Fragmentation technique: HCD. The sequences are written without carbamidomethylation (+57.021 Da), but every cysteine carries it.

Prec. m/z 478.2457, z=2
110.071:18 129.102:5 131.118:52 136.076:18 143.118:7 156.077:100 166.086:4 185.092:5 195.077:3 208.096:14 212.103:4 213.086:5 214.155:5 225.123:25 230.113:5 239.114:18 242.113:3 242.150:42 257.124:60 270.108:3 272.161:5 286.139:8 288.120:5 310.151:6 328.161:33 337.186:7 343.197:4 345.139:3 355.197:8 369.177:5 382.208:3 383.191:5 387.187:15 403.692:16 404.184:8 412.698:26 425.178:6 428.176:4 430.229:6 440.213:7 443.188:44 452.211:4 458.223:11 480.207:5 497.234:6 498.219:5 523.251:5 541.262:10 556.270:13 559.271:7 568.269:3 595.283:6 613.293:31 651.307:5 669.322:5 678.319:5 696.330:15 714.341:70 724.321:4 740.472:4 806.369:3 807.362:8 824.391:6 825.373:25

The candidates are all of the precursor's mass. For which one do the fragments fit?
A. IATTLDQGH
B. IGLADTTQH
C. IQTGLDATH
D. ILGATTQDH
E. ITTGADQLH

Best fit: C

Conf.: almost certain, 99%
Explained peaks:
* 110.071 = imm H
* 156.077 = y1
* 212.103 = internal-QT-H2O
* 214.155 = a2
* 225.123 = b2-NH3
* 230.113 = internal-QT
* 239.114 = y2-H2O
* 242.150 = b2
* 257.124 = y2
* 270.108 = internal-DAT-H2O
* 272.161 = internal-TGL
* 286.139 = internal-GLD
* 288.120 = internal-DAT
* 310.151 = y3-H2O
* 328.161 = y3
* 343.197 = b3
* 382.208 = b4-H2O
* 383.191 = b4-NH3
* 387.187 = internal-TGLD
* 412.698 = y8-H2O++
* 425.178 = y4-H2O
* 443.188 = y4
* 556.270 = y5
* 595.283 = y6-H2O
* 613.293 = y6
* 696.330 = y7-H2O
* 714.341 = y7
* 824.391 = y8-H2O
* 825.373 = y8-NH3